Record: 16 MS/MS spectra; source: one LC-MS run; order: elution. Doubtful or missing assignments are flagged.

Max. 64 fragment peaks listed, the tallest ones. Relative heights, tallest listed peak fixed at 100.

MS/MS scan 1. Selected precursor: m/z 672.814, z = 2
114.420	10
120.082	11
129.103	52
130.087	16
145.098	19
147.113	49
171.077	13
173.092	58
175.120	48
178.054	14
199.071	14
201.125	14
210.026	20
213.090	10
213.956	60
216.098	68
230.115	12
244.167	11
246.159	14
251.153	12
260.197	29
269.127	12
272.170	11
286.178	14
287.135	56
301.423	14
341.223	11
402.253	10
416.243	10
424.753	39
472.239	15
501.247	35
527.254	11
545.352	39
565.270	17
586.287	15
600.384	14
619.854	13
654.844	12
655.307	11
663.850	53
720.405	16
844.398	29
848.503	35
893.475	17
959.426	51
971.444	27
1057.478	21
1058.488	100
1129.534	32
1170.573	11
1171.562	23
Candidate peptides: {"TNAVDC(+57.02)H(+57.02)TEIK": "tentative", "TNAVDC(+57.02)HTE(+57.02)IK": "doubtful"}
These differ only in where the modification sits.
Identified fragments for the first candidate: 129.10 y1-18; 130.09 y1-17; 147.11 y1; 199.07 b2-17; 216.10 b2; 260.20 y2; 269.13 b3-18; 287.14 b3; 565.27 y9(2+); 844.40 y6; 959.43 y7; 1058.49 y8; 1129.53 y9

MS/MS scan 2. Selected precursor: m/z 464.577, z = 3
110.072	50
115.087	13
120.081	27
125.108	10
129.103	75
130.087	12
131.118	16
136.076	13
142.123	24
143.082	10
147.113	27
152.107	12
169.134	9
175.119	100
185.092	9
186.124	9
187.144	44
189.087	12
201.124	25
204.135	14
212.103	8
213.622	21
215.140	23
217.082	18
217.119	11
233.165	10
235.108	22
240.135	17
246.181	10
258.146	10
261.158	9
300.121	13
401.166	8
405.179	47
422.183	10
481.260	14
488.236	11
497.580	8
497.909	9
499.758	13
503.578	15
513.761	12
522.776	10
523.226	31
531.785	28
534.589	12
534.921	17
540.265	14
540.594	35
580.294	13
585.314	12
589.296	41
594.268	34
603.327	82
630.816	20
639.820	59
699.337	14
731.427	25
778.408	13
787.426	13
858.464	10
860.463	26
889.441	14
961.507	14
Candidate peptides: {"LTDTTEKPLW(+31.99)R": "fairly confident"}
Identified fragments: 175.12 y1; 187.14 a2; 215.14 b2; 481.26 y7(2+); 522.78 y8-18(2+); 531.79 y8(2+); 580.29 y9-18(2+); 585.31 y4-18; 589.30 y9(2+); 603.33 y4; 630.82 y10-18(2+); 639.82 y10(2+); 731.43 y5; 860.46 y6; 961.51 y7

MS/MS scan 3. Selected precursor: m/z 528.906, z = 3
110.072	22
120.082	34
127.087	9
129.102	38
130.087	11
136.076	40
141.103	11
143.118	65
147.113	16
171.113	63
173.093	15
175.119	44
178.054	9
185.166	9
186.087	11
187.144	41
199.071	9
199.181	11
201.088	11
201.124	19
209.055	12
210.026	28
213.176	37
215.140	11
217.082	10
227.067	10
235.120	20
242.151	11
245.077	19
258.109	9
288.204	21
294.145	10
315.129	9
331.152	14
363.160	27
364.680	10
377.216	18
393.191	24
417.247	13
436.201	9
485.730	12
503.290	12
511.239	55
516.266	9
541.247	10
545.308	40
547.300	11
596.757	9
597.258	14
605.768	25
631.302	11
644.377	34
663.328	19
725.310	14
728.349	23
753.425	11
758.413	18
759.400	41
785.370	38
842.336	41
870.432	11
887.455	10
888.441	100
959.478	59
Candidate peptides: {"EDLQEGQGPDFH(+57.02)R": "leaning"}
Identified fragments: 110.07 immonium H; 120.08 immonium F; 175.12 y1; 217.08 a2; 227.07 b2-18; 245.08 b2; 315.13 internal-QEG; 364.68 y5(2+); 393.19 y6(2+); 485.73 y8(2+); 516.27 y3; 541.25 y9-18(2+); 597.26 b5-18; 605.77 y10-17(2+); 631.30 y4; 728.35 y5; 785.37 y6

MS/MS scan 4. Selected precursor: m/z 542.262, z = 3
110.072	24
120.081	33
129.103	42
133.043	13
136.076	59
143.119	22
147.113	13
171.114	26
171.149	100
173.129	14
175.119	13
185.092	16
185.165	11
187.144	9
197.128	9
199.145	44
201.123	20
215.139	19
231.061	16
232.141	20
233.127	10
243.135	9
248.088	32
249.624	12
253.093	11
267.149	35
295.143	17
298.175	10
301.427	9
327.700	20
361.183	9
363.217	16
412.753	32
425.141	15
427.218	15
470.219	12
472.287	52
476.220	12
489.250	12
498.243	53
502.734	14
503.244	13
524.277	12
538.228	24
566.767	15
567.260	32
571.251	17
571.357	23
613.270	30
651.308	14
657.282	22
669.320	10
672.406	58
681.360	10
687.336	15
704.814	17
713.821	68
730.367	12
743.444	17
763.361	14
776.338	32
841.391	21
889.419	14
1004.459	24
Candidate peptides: {"VVLGDHDIYN(+0.98)HEGR": "confident"}
Identified fragments: 110.07 immonium H; 136.08 immonium Y; 143.12 internal-LG-28; 171.11 internal-LG; 171.15 a2; 175.12 y1; 199.15 b2; 232.14 y2; 249.62 y4(2+); 253.09 internal-DH; 361.18 y3; 425.14 internal-GDHD; 476.22 y12(3+); 498.24 y4; 502.73 y8(2+); 571.25 y9(2+); 613.27 y5; 657.28 y11(2+); 704.81 y12-18(2+); 713.82 y12(2+); 763.36 y13(2+); 776.34 y6; 889.42 y7; 1004.46 y8

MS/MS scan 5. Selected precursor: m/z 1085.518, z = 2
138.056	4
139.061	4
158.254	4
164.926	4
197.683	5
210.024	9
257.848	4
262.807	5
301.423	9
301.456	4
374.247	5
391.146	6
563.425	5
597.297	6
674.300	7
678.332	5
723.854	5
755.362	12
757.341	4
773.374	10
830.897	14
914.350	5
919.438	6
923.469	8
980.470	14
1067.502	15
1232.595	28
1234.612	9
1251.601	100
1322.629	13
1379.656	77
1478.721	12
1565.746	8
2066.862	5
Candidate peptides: {"LTSSDTSVGAP(+15.99)ASGPASAGTYTR": "tentative"}
Identified fragments: 391.15 internal-TSSD; 597.30 y5; 674.30 b7-18; 755.36 y7; 773.37 b8-18; 919.44 b10; 923.47 y9; 980.47 y10; 1067.50 y11; 1251.60 y13; 1322.63 y14; 1379.66 y15; 1478.72 y16; 1565.75 y17

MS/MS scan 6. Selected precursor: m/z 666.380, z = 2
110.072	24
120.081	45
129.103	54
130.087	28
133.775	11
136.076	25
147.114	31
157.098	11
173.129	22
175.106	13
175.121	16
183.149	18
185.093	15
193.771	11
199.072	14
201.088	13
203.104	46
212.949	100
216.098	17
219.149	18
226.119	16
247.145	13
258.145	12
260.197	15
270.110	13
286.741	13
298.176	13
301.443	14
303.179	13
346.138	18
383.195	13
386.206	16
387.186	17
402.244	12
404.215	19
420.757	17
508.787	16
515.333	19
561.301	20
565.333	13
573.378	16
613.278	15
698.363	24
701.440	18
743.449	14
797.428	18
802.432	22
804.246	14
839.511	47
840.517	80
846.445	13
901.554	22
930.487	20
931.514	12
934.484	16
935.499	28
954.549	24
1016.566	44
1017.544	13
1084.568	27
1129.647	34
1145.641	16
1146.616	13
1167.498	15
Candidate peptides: {"TTLDSIQK(+57.02)QLK": "leaning"}
Identified fragments: 129.10 y1-18; 130.09 y1-17; 147.11 y1; 175.11 a2; 185.09 b2-18; 203.10 b2; 260.20 y2; 298.18 b3-18; 508.79 y8(2+); 565.33 y9(2+); 573.38 y4; 701.44 y5; 901.55 y7; 1016.57 y8; 1129.65 y9

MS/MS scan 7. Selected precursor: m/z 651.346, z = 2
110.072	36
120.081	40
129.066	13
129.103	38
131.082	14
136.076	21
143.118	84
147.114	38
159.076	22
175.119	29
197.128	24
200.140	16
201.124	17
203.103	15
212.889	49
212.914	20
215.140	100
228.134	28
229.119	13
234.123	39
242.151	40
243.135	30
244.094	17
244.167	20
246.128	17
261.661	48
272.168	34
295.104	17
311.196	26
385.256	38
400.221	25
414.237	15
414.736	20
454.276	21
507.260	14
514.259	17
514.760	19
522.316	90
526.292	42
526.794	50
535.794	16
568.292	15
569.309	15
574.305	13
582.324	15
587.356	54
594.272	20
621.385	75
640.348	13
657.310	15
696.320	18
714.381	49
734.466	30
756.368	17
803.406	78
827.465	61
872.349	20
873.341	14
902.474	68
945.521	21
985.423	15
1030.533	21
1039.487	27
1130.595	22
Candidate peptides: {"SALQVYADH(+57.02)LK": "leaning"}
Identified fragments: 110.07 immonium H; 129.10 y1-18; 131.08 a2; 136.08 immonium Y; 147.11 y1; 159.08 b2; 244.17 a3; 400.22 b4; 454.28 y3; 507.26 y8-17(2+); 569.31 y4; 640.35 y5; 803.41 y6; 902.47 y7; 1030.53 y8

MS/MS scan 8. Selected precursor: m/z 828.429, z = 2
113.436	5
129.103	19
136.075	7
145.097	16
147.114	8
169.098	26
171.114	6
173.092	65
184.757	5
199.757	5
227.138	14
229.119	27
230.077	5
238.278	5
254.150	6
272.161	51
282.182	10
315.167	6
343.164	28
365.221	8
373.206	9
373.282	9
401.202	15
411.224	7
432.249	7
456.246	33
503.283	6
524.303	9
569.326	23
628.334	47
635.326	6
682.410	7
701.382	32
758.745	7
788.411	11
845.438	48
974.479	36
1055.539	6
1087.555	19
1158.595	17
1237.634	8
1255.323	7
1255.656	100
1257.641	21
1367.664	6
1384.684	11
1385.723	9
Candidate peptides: {"TAVEPALEGSPTAGS(+27.99)LK": "fairly confident"}
Identified fragments: 129.10 y1-18; 145.10 a2; 147.11 y1; 169.10 internal-PA; 171.11 internal-AV; 173.09 b2; 229.12 internal-VE; 254.15 b3-18; 272.16 b3; 282.18 internal-PAL; 343.16 internal-GSPT; 373.21 a4; 401.20 b4; 411.22 internal-EPAL; 432.25 y4; 503.28 y5; 628.33 y13(2+); 701.38 y7; 788.41 y8; 845.44 y9; 974.48 y10; 1087.56 y11; 1158.60 y12; 1237.63 y13-18; 1255.66 y13; 1367.66 y14-17; 1384.68 y14

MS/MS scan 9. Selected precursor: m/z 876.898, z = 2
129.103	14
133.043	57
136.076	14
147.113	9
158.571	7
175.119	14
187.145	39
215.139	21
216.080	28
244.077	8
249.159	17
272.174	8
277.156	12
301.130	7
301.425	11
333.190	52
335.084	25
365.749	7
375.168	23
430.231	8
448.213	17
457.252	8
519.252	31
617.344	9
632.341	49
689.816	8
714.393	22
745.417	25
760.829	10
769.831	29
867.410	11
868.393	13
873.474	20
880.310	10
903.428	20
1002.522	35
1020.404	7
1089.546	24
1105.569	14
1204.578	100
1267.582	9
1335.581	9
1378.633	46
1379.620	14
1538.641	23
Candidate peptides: {"TLC(+57.02)M(+15.99)NS(+27.99)EQILADGTR": "tentative"}
Identified fragments: 133.04 immonium C(cam); 175.12 y1; 187.15 a2; 215.14 b2; 333.19 y3; 375.17 b3; 448.21 y4; 519.25 y5; 632.34 y6; 689.82 y12(2+); 745.42 y7; 760.83 y13-18(2+); 769.83 y13(2+); 868.39 precursor-17(2+); 873.47 y8; 880.31 b7; 1002.52 y9; 1378.63 y12; 1538.64 y13

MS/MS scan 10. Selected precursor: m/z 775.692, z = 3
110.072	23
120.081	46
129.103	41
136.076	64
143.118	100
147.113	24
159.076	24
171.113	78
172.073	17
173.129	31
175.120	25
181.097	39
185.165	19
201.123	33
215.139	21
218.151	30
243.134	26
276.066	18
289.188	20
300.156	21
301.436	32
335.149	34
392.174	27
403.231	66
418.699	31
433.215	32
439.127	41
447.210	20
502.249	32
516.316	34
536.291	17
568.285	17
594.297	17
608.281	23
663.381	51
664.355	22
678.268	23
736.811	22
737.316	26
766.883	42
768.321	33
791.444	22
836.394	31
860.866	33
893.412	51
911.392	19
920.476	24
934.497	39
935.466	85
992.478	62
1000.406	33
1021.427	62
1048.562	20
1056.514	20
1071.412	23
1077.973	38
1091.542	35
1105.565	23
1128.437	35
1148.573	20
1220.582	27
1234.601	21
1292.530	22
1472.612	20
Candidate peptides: {"GILGYTEH(+57.02)QVVSTDFNGDC(+57.02)R": "doubtful", "GILGYTE(+57.02)HQVVSTDFNGDC(+57.02)R": "doubtful"}
These differ only in where the modification sits.
Identified fragments for the first candidate: 110.07 immonium H; 120.08 immonium F; 136.08 immonium Y; 143.12 a2; 171.11 b2; 175.12 y1; 335.15 y2; 768.32 y6; 860.87 y14(2+); 911.39 y15(2+); 1021.43 y17(2+); 1056.51 b9; 1071.41 y9; 1077.97 y18(2+)

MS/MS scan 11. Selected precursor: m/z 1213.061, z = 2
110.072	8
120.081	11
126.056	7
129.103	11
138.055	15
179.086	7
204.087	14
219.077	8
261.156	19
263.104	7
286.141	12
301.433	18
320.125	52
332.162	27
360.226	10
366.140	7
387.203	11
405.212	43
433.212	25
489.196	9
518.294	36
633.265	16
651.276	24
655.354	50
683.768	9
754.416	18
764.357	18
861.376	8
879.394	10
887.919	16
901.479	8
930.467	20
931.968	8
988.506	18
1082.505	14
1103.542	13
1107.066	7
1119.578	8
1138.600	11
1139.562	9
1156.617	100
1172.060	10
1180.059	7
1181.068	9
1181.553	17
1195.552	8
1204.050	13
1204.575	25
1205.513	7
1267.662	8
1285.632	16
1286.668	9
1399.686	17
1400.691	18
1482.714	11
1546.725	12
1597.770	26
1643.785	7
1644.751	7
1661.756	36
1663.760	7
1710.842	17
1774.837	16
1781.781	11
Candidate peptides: {"FDGLW(+31.99)IDM(+15.99)NEPASFVHGTVGGK": "fairly confident"}
Identified fragments: 110.07 immonium H; 120.08 immonium F; 129.10 y1-18; 261.16 y3; 263.10 b2; 286.14 internal-DGL; 320.13 b3; 332.16 internal-LW(+31.99); 360.23 y4; 405.21 a4; 433.21 b4; 518.29 y6; 633.27 b5-18; 651.28 b5; 655.35 y7; 754.42 y8; 764.36 b6; 861.38 b7-18; 879.39 b7; 887.92 y17(2+); 901.48 y9; 988.51 y10; 1138.60 y12-18; 1139.56 y12-17; 1156.62 y12; 1204.05 precursor-18(2+); 1205.51 b10-64; 1267.66 y13-18; 1285.63 y13; 1399.69 y14; 1400.69 y14 isotope; 1546.73 y15; 1644.75 y16-17; 1661.76 y16; 1710.84 y17-64; 1774.84 y17

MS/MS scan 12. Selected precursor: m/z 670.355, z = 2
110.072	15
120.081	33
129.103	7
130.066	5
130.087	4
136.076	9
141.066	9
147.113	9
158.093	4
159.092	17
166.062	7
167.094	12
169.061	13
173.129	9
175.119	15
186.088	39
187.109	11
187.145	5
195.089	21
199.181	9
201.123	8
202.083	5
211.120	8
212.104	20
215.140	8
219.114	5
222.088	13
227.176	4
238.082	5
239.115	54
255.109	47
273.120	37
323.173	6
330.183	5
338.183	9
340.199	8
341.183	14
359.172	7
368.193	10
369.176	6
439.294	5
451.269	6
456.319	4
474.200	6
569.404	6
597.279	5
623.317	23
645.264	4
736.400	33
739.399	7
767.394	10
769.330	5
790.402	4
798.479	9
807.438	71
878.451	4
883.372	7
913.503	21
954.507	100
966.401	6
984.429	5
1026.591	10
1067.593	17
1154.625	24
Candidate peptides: {"ANSLFALD(+57.02)LYR": "fairly confident"}
Identified fragments: 120.08 immonium F; 136.08 immonium Y; 158.09 a2; 169.06 b2-17; 173.13 internal-SL-28; 175.12 y1; 186.09 b2; 201.12 internal-SL; 202.08 internal-NS; 219.11 internal-FA; 255.11 b3-18; 273.12 b3; 338.18 y2; 368.19 b4-18; 369.18 b4-17; 451.27 y3; 623.32 y4; 736.40 y5; 807.44 y6; 954.51 y7; 1067.59 y8; 1154.63 y9

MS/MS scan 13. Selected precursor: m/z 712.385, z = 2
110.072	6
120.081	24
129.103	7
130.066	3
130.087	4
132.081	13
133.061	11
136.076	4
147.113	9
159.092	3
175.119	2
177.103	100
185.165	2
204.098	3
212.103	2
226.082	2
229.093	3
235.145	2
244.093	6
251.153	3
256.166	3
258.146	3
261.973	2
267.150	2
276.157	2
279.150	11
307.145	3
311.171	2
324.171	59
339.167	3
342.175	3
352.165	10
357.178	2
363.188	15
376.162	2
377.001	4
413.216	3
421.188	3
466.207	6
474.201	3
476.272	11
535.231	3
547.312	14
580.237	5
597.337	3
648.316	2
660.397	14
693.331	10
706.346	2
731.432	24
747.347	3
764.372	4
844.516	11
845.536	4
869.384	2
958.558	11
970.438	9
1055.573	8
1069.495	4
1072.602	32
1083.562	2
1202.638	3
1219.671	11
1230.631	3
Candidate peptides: {"(+57.02)-FFNNLALALSEK": "fairly confident"}
Identified fragments: 120.08 immonium F; 129.10 y1-18; 130.09 y1-17; 147.11 y1; 177.10 a1; 229.09 internal-NN; 256.17 internal-ALA; 258.15 y2-18; 276.16 y2; 324.17 a2; 342.18 internal-NNL; 352.17 b2; 363.19 y3; 376.16 internal-FNN; 413.22 internal-NNLA; 466.21 b3; 476.27 y4; 547.31 y5; 660.40 y6; 693.33 b5; 731.43 y7; 747.35 b6-17; 764.37 b6; 844.52 y8; 958.56 y9; 1055.57 y10-17; 1072.60 y10; 1202.64 y11-17; 1219.67 y11

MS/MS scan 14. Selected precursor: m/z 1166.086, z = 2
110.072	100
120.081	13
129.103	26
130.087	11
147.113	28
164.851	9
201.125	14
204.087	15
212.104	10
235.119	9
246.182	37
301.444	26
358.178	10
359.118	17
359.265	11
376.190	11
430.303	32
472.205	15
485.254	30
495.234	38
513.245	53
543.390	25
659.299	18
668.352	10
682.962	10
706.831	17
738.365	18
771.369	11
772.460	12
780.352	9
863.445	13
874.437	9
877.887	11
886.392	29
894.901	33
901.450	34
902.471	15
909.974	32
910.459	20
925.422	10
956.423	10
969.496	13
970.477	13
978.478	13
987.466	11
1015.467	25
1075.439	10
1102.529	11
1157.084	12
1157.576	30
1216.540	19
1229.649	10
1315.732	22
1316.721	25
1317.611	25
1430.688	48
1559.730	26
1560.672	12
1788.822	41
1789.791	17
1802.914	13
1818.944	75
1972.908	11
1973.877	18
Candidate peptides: {"(+27.99)-VFTHPQYNSNTIENDIALVK": "leaning", "VFT(+27.99)HPQYNSNTIENDIALVK": "doubtful"}
These differ only in where the modification sits.
Identified fragments for the first candidate: 110.07 immonium H; 120.08 immonium F; 129.10 y1-18; 130.09 y1-17; 147.11 y1; 235.12 internal-HP; 246.18 y2; 358.18 b3-18; 359.12 internal-END; 359.27 y3; 376.19 b3; 430.30 y4; 472.21 internal-IEND; 485.25 a4; 495.23 b4-18; 513.25 b4; 543.39 y5; 659.30 b11(2+); 706.83 b12-18(2+); 738.37 b6; 771.37 b13-18(2+); 772.46 y7; 780.35 b13(2+); 886.39 b15-17(2+); 894.90 b15(2+); 901.45 y16-17(2+); 909.97 y16(2+); 969.50 y17-18(2+); 978.48 y17(2+); 987.47 a8; 1015.47 b8; 1157.08 precursor-18(2+); 1157.58 precursor-17(2+); 1216.54 b10; 1229.65 y11; 1316.72 y12; 1317.61 b11; 1430.69 b12; 1559.73 b13; 1818.94 y16; 1972.91 b17

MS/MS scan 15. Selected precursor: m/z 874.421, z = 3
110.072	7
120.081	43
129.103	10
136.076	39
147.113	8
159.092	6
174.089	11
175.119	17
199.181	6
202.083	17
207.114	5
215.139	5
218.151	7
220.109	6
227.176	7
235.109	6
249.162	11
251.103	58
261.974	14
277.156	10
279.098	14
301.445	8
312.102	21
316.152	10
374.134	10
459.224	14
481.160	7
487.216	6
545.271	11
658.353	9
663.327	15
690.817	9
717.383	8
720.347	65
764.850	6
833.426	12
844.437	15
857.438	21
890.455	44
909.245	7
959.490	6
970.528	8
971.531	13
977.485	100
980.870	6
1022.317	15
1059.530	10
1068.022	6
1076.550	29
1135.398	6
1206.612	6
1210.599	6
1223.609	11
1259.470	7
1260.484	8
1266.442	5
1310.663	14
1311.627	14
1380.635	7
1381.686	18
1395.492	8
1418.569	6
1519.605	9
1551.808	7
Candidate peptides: {"NSDGIW(+31.99)EVHGIASFVSGLGC(+57.02)NTIR": "fairly confident"}
Identified fragments: 110.07 immonium H; 120.08 immonium F; 159.09 immonium W; 174.09 a2; 175.12 y1; 202.08 b2; 207.11 internal-SF-28; 215.14 internal-TI; 235.11 internal-SF; 374.13 b4; 459.22 a5; 487.22 b5; 663.33 y5; 690.82 b13-18(2+); 720.35 y6; 764.85 b14-17(2+); 833.43 y7; 890.46 y8; 959.49 y9-18; 977.49 y9; 1059.53 y10-17; 1068.02 y19(2+); 1076.55 y10; 1206.61 y11-17; 1210.60 y22(2+); 1223.61 y11; 1310.66 y12; 1380.64 b13-18; 1381.69 y13; 1551.81 y15

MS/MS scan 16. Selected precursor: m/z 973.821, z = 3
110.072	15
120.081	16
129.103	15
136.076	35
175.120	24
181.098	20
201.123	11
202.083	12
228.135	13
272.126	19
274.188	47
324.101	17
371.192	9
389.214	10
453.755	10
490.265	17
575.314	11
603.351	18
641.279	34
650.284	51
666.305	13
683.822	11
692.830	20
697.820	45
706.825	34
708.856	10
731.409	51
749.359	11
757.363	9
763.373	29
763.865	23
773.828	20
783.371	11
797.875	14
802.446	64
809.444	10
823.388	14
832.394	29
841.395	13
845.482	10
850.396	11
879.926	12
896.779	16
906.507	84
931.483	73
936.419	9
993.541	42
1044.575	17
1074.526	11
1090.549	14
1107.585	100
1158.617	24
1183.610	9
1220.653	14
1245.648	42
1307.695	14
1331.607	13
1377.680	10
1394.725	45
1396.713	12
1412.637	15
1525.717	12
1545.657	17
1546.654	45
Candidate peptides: {"SSVSDVHSHFESLISSINSPSASYILR": "fairly confident"}
Identified fragments: 110.07 immonium H; 120.08 immonium F; 136.08 immonium Y; 175.12 y1; 201.12 internal-SL; 202.08 internal-NS; 228.14 internal-IN; 272.13 internal-SPS; 453.76 y8(2+); 641.28 b12-18(2+); 650.28 b12(2+); 697.82 b13-18(2+); 706.83 b13(2+); 763.37 b14(2+); 797.88 b15-18(2+); 802.45 y15-17(2+); 809.44 y7; 841.40 b16-18(2+); 850.40 b16(2+); 906.51 y8; 936.42 b9; 993.54 y9; 1090.55 y10-17; 1107.59 y10; 1220.65 y11; 1307.70 y12; 1377.68 y13-17; 1394.73 y13; 1412.64 b13; 1525.72 b14

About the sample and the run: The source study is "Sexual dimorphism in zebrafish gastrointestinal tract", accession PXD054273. Species: Danio rerio. Sample conditions: material: gastrointestinal tract. Proteins were proteolysed with trypsin. The spectra come from Q Exactive HF, and fragmentation was by HCD.